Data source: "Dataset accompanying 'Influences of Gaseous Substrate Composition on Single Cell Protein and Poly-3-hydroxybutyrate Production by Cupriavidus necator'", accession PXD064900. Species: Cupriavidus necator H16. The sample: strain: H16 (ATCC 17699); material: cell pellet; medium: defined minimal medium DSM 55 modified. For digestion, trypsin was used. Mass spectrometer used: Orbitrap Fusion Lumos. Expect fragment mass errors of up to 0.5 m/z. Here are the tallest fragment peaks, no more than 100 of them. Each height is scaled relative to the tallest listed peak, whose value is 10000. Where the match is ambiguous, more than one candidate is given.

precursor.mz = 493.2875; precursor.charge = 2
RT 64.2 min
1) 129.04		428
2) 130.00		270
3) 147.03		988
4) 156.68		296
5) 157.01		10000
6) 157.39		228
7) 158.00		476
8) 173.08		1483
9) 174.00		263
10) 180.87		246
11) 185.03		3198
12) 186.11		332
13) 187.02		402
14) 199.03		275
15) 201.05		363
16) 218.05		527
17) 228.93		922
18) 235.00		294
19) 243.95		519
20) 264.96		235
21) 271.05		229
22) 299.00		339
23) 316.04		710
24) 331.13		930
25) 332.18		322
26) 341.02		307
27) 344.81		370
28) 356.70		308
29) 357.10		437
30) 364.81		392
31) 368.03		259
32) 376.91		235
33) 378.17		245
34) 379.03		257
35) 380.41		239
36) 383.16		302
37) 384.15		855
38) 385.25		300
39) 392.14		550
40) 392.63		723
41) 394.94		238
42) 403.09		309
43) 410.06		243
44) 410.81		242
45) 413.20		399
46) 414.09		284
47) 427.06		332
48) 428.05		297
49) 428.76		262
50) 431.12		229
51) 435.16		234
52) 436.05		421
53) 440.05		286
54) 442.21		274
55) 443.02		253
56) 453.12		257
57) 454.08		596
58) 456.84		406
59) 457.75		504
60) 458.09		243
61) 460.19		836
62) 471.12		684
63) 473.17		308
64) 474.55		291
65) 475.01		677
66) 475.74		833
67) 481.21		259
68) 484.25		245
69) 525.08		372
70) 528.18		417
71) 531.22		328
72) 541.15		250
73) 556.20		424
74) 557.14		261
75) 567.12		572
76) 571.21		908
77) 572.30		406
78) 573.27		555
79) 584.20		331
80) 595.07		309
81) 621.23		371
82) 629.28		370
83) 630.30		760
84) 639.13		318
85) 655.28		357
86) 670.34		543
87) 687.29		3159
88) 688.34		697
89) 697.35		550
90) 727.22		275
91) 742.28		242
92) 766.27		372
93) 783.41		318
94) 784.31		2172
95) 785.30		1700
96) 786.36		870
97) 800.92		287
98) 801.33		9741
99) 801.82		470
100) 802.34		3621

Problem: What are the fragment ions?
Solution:
157.01 a2
801.33 y8
185.03 b2
687.29 y7
784.31 y8-NH3
147.03 y1
331.13 y3
460.19 y4
630.30 y6
688.34 y7 13C
573.27 y5
670.34 y7-NH3
218.05 y2
129.04 y1-H2O
556.20 y5-NH3
413.20 b5
201.05 y2-NH3
655.28 b7
299.00 b3
442.21 y4-H2O
271.05 a3

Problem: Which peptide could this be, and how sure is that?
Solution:
  AINGGLELAK (near certain, 99%)

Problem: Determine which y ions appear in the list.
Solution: y1, y2, y3, y4, y5, y6, y7 and y8.

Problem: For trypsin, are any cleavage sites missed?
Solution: None.

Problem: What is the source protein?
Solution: Universal stress protein (H16_A2220, Q0K9K4), residues 18 to 27.

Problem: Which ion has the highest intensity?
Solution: What appears at m/z 157.01 is a2, namely the first 2 residues (AI), charge 1+, minus CO.